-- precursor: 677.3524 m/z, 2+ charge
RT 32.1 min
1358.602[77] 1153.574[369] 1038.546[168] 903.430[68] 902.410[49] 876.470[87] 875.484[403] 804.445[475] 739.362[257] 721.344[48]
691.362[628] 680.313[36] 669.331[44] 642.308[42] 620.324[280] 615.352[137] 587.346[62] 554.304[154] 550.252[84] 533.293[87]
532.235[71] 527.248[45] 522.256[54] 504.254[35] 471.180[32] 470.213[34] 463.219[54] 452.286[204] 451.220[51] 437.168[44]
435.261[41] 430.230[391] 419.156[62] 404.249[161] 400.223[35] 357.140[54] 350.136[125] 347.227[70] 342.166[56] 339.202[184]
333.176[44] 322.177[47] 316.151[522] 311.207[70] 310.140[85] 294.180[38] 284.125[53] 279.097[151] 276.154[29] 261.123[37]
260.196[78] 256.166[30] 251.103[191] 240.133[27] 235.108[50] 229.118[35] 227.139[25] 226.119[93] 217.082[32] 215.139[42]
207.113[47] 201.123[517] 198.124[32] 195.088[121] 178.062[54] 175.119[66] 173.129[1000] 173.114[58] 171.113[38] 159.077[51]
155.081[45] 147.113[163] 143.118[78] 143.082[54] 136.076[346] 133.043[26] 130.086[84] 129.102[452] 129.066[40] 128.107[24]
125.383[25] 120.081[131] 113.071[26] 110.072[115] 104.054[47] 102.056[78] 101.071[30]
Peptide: SLDYAIASEGSLK
How sure: 0.99
Modifications: none
Formula: C59H96N14O22
Calculated mass: 1352.6824 Da
Backbone bonds with an ion: 11 of 12
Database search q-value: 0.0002
Protein match: Glutamine--fructose-6-phosphate aminotransferase [isomerizing] (glmS, B0MBM7)
Protein positions: 471-483
Protein's organism: Anaerostipes caccae
Peak identities: a2 = 173.129 | y7 = 691.362 | b3 = 316.151 | b2 = 201.123 | y8 = 804.445 | y1-H2O = 129.102 | y9 = 875.484 | y11 = 1153.574 | imm Y = 136.076 | y6 = 620.324 | internal DY-CO = 251.103 | y10 = 1038.546 | y1 = 147.113 | y4 = 404.249 | internal DY = 279.097 | internal DYA = 350.136 | y5 = 533.293 | y1-NH3 = 130.086 | b5 = 550.252 | imm E = 102.056 | y2 = 260.196 | b5-H2O = 532.235 | y3 = 347.227 | internal LDYA = 463.219 | a5 = 522.256 | internal AS = 159.077 | internal YA = 235.108 | internal YA-CO = 207.113 | internal LD = 229.118 | internal SE = 217.082 | internal AIA = 256.166

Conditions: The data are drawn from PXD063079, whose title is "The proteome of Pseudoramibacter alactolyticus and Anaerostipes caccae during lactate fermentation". Species in the dataset: Anaerostipes caccae and Pseudoramibacter alactolyticus. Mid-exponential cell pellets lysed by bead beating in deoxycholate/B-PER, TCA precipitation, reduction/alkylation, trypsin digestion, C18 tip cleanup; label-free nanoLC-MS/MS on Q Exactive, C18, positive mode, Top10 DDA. Conditions of this sample: material: cells; time: mid-exponential phase. Protease for the digest: trypsin. The peptide ions were fragmented by HCD; the mass spectrometer was Q Exactive.